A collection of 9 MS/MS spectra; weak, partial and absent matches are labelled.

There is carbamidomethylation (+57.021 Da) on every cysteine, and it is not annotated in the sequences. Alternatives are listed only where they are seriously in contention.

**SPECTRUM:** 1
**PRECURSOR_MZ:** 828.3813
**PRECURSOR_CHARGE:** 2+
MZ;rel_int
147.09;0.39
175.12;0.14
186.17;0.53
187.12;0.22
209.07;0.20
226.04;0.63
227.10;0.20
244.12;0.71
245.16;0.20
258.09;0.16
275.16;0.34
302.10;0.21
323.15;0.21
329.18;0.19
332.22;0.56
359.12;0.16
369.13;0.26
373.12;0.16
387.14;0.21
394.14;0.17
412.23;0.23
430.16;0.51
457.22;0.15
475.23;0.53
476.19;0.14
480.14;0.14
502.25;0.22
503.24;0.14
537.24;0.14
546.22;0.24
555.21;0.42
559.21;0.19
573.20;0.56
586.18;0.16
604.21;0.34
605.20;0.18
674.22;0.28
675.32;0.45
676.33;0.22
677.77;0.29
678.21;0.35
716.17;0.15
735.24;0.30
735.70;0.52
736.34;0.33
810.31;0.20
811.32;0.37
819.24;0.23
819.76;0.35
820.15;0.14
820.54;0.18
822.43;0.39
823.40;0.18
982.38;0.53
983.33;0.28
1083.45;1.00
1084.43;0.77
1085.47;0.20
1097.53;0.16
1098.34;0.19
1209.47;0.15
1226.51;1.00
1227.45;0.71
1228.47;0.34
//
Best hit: ADDKE[Methyl]TCFAEE[Methyl]GKK
Probability: 85%
Molecular formula: C69H110N18O27S | Calculated mass: 1654.7509 Da | Protein match: Albumin (ALB, P02768) | Organism: Homo sapiens
Peak labels: 1083.45 [y9], 1226.51 [y10], 1084.43 [y9 iso1], 1227.45 [y10 iso1], 573.20 [b5], 332.22 [y3], 475.23 [y4], 982.38 [y8], 430.16 [b4], 675.32 [y6], 555.21 [b5-H2O], 147.09 [y1], 822.43 [y7], 275.16 [y2], 604.21 [y5], 735.24 [y12 2+], 677.77 [y11 2+], 674.22 [b6], 983.33 [y8 iso1], 412.23 [b4-H2O], 819.24 [parent-H2O 2+], 676.33 [y6 iso1], 302.10 [b3], 605.20 [y5 iso1], 823.40 [y7 iso1], 258.09 [y2-NH3], 586.18 [y5-H2O], 1209.47 [y10-NH3], 457.22 [y4-H2O], 476.19 [y4 iso1]

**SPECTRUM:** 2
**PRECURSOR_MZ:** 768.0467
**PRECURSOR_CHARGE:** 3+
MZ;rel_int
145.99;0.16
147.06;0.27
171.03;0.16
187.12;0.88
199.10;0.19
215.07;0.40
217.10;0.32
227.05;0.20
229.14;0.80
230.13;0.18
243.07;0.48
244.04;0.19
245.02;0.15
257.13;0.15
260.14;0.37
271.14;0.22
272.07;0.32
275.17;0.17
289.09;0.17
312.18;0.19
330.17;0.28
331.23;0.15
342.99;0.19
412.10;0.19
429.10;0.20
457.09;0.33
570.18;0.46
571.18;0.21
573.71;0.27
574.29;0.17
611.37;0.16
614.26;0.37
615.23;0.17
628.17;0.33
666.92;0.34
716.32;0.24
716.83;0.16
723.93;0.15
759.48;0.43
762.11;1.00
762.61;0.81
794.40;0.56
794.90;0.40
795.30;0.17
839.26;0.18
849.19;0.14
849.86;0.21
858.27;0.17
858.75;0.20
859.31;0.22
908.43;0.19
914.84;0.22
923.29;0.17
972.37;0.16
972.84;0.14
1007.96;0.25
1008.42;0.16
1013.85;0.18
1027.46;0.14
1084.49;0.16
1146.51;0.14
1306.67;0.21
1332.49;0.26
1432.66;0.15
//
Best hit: QCANLQAAIADAE[Methyl]QRGEMALK
Probability: 35%
Alternatives: QCANLQAAIADAEQRGE[Methyl]MALK 30%; QCANLQAAIADAEQR[Methyl]GEMALK 20%
Peak labels (top candidate): 762.11 [parent-H2O 3+], 794.40 [y15 2+], 570.18 [b5-NH3 or b11-H2O 2+], 614.26 [b12 2+], 260.14 [y2], 666.92 [y12 2+], 457.09 [b4-NH3], 272.07 [b2-NH3], 573.71 [y10 2+], 147.06 [y1], 1332.49 [y12], 1007.96 [y19 2+], 914.84 [y17 2+], 271.14 [b2-H2O], 858.75 [y16 2+], 342.99 [b3-NH3], 839.26 [b8-H2O], 289.09 [b2], 972.37 [y18 2+], 1146.51 [y10]

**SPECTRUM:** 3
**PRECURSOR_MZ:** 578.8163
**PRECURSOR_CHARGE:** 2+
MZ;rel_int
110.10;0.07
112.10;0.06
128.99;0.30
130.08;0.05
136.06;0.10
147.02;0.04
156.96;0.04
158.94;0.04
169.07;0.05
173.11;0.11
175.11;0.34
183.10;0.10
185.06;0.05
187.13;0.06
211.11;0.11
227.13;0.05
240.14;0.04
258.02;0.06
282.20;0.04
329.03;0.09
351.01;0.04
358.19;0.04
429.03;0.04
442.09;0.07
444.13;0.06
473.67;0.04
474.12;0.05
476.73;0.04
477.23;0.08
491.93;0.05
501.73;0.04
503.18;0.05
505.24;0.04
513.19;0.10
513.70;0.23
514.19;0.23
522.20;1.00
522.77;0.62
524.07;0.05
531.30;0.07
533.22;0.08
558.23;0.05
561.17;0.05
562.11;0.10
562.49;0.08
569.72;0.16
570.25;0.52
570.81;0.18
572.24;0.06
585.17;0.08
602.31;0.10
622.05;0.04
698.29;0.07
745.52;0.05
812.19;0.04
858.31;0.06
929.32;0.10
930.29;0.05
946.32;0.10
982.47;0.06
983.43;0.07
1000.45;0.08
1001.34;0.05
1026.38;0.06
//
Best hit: IPACIAGER[Methyl]R
Probability: 60%
Alternatives: IPACIAGE[Methyl]RR 30%
Peak labels (top candidate): 522.20 [y9 2+], 570.25 [parent-H2O 2+], 175.11 [y1], 514.19 [y4-NH3], 211.11 [b2], 513.19 [y4-H2O or y9-H2O 2+], 602.31 [y5], 946.32 [y8], 183.10 [a2], 531.30 [y4], 698.29 [y6-NH3], 442.09 [b4], 858.31 [y7-NH3], 982.47 [b9], 358.19 [y6 2+], 282.20 [b3]

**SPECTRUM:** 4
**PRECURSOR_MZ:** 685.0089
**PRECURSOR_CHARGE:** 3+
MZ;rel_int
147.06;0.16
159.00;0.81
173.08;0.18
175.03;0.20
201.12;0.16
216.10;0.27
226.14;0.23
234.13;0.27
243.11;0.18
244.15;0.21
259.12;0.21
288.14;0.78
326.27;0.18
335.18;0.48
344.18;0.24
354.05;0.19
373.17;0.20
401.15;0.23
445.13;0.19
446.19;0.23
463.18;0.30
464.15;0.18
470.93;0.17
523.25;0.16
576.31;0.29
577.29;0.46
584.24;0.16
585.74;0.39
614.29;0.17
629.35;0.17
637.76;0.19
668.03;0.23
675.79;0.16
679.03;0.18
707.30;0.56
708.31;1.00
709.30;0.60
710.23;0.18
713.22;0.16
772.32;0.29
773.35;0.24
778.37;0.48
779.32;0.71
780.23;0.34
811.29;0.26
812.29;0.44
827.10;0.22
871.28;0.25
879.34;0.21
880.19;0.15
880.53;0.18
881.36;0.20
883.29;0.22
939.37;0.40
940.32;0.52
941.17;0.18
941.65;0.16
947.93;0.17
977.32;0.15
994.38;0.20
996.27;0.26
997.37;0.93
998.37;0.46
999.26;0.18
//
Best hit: SAELNKEVSTNTAMIQ[Deamidated]TSK
Probability: 55%
Alternatives: SAELNKEVSTN[Deamidated]TAMIQTSK 35%
Protein match: Keratin, type I cytoskeletal 13 (KRT13, P13646) | Organism: Homo sapiens
Peak labels (top candidate): 708.31 [y6], 159.00 [b2], 288.14 [b3], 779.32 [y7], 709.30 [y6 iso1], 335.18 [y3], 577.29 [y5], 780.23 [y7 iso1], 772.32 [b7], 234.13 [y2], 216.10 [y2-H2O], 446.19 [y4-H2O], 401.15 [b4], 827.10 [y15 2+], 373.17 [a4], 994.38 [y9], 637.76 [b12 2+], 464.15 [y4], 679.03 [parent-H2O 3+], 947.93 [y17 2+], 147.06 [y1]

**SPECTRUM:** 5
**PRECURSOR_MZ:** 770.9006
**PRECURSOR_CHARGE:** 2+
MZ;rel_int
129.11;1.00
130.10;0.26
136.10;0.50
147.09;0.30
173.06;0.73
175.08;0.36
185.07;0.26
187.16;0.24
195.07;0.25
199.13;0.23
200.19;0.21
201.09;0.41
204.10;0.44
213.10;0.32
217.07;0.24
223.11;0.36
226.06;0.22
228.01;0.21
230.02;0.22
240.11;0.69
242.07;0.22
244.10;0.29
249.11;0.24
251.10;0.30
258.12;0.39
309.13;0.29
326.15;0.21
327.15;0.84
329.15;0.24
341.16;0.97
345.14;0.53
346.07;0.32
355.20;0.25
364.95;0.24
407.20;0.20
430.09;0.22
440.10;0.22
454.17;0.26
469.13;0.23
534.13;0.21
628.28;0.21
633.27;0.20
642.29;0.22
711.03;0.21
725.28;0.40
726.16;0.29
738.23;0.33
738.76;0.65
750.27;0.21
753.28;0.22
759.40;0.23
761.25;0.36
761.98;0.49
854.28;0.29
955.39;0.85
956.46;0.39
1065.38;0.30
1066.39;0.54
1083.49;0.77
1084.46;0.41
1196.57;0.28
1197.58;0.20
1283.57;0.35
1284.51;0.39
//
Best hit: GSISIQTEE[Methyl]QIHGK
Probability: 65%
Alternatives: GSISIQTE[Methyl]EQIHGK 20%
Protein match: Semenogelin-2 (SEMG2, Q02383) | Organism: Homo sapiens
Peak labels (top candidate): 129.11 [y1-H2O], 341.16 [y3], 955.39 [y8], 327.15 [b4-H2O], 1083.49 [y9], 240.11 [b3-H2O], 345.14 [b4], 761.98 [parent-H2O 2+], 204.10 [y2], 1084.46 [y9 iso1], 725.28 [y6], 258.12 [b3], 956.46 [y8 iso1], 1283.57 [y11], 147.09 [y1], 854.28 [y7], 1196.57 [y10], 454.17 [y4], 187.16 [y2-NH3], 230.02 [a3], 642.29 [y11 2+], 1197.58 [y10 iso1], 633.27 [y11-H2O 2+]

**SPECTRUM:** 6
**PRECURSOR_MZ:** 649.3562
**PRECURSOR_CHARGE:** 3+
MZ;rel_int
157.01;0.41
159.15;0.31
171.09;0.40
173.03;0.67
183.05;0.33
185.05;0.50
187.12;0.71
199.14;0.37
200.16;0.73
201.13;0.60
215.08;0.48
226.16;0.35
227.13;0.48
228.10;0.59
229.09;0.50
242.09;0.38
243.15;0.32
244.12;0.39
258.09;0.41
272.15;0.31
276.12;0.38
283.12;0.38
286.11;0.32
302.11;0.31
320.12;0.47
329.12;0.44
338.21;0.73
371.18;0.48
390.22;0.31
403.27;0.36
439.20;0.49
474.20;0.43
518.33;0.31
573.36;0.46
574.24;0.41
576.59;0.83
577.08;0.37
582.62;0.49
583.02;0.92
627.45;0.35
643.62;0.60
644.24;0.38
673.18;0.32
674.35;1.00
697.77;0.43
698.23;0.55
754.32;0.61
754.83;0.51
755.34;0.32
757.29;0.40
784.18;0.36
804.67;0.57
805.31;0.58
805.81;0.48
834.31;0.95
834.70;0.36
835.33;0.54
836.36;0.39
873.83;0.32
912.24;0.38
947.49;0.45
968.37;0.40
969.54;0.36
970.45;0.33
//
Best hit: SLHTLFGDKLCTVATLR[Methyl]
Probability: 85%
Molecular formula: C86H144N24O25S | Calculated mass: 1945.0455 Da | Protein match: Albumin (ALB, P02768) | Organism: Homo sapiens
Peak labels: 674.35 [y6], 834.31 [y7], 338.21 [b3], 173.03 [a2], 754.32 [y13 2+], 643.62 [parent-H2O 3+], 439.20 [b4], 573.36 [y5], 947.49 [y8], 697.77 [y12 2+], 474.20 [y4 or y8 2+], 171.09 [y1-H2O], 403.27 [y3], 302.11 [y2]

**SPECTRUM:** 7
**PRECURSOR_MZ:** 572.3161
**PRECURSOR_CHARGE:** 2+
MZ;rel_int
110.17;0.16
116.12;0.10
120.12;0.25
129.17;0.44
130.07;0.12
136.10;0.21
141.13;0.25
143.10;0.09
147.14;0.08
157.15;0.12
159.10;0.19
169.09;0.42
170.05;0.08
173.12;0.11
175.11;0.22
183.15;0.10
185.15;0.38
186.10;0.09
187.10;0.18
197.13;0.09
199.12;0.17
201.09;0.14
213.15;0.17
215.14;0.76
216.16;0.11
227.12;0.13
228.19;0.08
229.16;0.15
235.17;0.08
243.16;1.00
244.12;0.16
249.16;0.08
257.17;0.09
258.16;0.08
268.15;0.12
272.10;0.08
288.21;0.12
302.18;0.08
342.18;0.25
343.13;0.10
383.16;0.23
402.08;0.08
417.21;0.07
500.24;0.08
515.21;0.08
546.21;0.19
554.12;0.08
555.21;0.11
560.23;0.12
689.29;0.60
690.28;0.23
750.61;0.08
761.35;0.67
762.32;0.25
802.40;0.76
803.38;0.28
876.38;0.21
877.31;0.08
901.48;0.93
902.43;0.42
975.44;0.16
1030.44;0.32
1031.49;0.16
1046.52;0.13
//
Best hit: IEVLE[Methyl]EELR
Probability: 65%
Alternatives: IEVLEE[Methyl]ELR 20%
Protein match: Desmoplakin (DSP, P15924) | Organism: Homo sapiens
Peak labels (top candidate): 243.16 [b2], 901.48 [y7], 802.40 [y6], 215.14 [a2], 689.29 [y5], 902.43 [y7 iso1], 1030.44 [y8], 803.38 [y6 iso1], 342.18 [b3], 690.28 [y5 iso1], 175.11 [y1], 546.21 [y4], 1031.49 [y8 iso1], 288.21 [y2], 157.15 [y1-H2O], 417.21 [y3]

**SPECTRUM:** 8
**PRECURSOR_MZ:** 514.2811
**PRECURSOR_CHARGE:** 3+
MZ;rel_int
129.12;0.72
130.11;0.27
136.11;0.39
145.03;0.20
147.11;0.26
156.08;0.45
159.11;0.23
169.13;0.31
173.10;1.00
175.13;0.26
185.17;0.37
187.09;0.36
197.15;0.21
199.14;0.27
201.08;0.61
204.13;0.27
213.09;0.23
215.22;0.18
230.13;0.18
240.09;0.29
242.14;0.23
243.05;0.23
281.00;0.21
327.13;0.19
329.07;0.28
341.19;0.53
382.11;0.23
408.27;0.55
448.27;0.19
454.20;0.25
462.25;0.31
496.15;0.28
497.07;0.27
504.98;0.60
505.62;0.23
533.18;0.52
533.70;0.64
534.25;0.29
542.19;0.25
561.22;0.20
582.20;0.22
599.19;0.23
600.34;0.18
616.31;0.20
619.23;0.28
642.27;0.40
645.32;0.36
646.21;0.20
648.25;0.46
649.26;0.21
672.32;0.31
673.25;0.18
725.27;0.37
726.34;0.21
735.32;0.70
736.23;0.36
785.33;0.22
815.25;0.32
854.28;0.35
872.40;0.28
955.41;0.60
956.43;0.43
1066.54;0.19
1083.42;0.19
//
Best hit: GSISIQTEE[Methyl]KIHGK
Probability: 80%
Alternatives: GSISIQTE[Methyl]EKIHGK 5%
Protein match: Semenogelin-2 (SEMG2, Q02383) | Organism: Homo sapiens
Peak labels (top candidate): 955.41 [y8], 341.19 [y3], 956.43 [y8 iso1], 642.27 [y11 2+], 725.27 [y6], 854.28 [y7], 240.09 [b3-H2O], 204.13 [y2], 147.11 [y1], 542.19 [y9 2+], 454.20 [y4], 599.19 [y10 2+], 582.20 [y5], 726.34 [y6 iso1], 145.03 [b2], 1083.42 [y9], 327.13 [b4-H2O], 230.13 [a3]

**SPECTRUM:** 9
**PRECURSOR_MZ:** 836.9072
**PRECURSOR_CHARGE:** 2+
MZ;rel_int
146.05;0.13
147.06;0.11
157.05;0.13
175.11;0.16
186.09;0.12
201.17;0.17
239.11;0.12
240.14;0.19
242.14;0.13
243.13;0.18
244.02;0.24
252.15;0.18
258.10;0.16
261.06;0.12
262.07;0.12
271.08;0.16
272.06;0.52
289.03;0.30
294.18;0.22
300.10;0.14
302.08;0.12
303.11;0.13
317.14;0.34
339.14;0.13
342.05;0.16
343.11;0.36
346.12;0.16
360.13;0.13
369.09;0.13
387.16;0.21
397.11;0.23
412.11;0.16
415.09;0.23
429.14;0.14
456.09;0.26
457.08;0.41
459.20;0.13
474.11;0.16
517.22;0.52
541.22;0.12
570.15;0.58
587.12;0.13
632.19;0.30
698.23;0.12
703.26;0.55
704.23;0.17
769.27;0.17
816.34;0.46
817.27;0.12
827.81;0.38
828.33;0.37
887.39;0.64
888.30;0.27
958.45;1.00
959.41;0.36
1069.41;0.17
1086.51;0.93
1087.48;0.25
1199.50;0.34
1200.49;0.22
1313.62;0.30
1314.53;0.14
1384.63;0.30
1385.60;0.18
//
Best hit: QCANLQAAIADAE[Methyl]QR
Probability: 75%
Peak labels: 958.45 [y9], 1086.51 [y10], 887.39 [y8], 570.15 [b5-NH3], 703.26 [y6], 272.06 [b2-NH3], 517.22 [y4], 816.34 [y7], 457.08 [b4-NH3], 827.81 [parent-H2O 2+], 959.41 [y9 iso1], 343.11 [b3-NH3], 1199.50 [y11], 289.03 [b2], 1313.62 [y12], 1384.63 [y13], 632.19 [y5], 888.30 [y8 iso1], 456.09 [b4-H2O], 1087.48 [y10 iso1], 1200.49 [y11 iso1], 1385.60 [y13 iso1], 704.23 [y6 iso1], 769.27 [b7-NH3], 271.08 [b2-H2O], 342.05 [b3-H2O], 474.11 [b4], 175.11 [y1], 1314.53 [y12 iso1], 429.14 [y3-NH3], 157.05 [y1-H2O], 587.12 [b5], 360.13 [b3], 303.11 [y2], 261.06 [a2], 817.27 [y7 iso1], 698.23 [b6-NH3]

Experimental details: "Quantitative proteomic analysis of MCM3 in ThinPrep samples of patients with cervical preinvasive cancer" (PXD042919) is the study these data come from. The sample is from Homo sapiens. Pilot clinical proteomics study testing whether proteins measured in residual ThinPrep cervical cytology samples (notably MCM3 and EVPL) can discriminate women with no lesion (NILM), ASC-US and low-grade lesion or worse (≥LSIL). These runs are the label-free DDA shotgun analyses of individual patient ThinPrep samples, measured in monthly batches on two Orbitrap instruments; targeted PRM was used for quantification. Digested with trypsin. Fragments were measured at unit resolution, so match them within 0.5 m/z.